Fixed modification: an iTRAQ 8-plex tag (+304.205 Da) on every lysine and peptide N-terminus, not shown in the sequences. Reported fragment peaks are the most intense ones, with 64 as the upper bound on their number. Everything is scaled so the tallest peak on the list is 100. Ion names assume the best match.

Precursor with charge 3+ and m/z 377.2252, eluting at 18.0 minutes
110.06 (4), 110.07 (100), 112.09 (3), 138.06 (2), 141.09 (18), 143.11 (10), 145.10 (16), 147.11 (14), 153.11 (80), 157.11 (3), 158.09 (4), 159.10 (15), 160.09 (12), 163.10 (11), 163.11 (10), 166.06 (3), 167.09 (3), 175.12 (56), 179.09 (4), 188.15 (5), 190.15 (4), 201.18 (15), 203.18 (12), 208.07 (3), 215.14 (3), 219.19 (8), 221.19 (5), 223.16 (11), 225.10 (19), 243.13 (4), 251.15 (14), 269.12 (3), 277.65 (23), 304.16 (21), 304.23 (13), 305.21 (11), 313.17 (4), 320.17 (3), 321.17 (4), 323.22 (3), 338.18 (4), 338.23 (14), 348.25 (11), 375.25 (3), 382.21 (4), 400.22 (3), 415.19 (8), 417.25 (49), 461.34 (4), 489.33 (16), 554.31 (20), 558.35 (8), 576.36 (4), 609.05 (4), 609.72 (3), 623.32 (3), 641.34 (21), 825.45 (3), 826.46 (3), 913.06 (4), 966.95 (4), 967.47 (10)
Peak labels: [(175.12, "y1+ +R"), (304.16, "y2+ +E"), (417.25, "y3+ +L"), (554.31, "y4+ +H"), (277.65, "y4++"), (641.34, "y5+ +S"), (321.17, "y5++"), (489.33, "b2+ +AL"), (576.36, "b3+ +S"), (157.11, "y1-H2O+"), (158.09, "y1-NH3+"), (400.22, "y3-NH3+"), (623.32, "y5-H2O+"), (558.35, "b3-H2O+"), (348.25, "a1+"), (461.34, "a2+"), (215.14, "int(LE-CO)"), (223.16, "int(HL-CO)"), (225.10, "int(SH)"), (243.13, "int(LE)"), (251.15, "int(HL)"), (320.17, "int(LSH-H2O)"), (338.18, "int(LSH)"), (110.07, "Imm-H"), (112.09, "Imm-R-NH3")]
Best candidate: ALSHLER
How sure: confident
Elemental formula: C42[13C]7H84N15[15N]O14
Precursor mass error: -1.8 ppm
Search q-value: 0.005
Termini: one end was not made by the enzyme

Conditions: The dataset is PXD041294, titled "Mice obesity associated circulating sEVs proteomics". The sample: organism: Mus musculus; strain: C57BL/6; material: circulating small extracellular vesicles from blood; extract: ultracentrifugation-purified small extracellular vesicles, tryptic peptides; diet: control diet and high fat diet samples mixed (iTRAQ). Enzymatic digestion was performed using trypsin. Instrument = Q Exactive.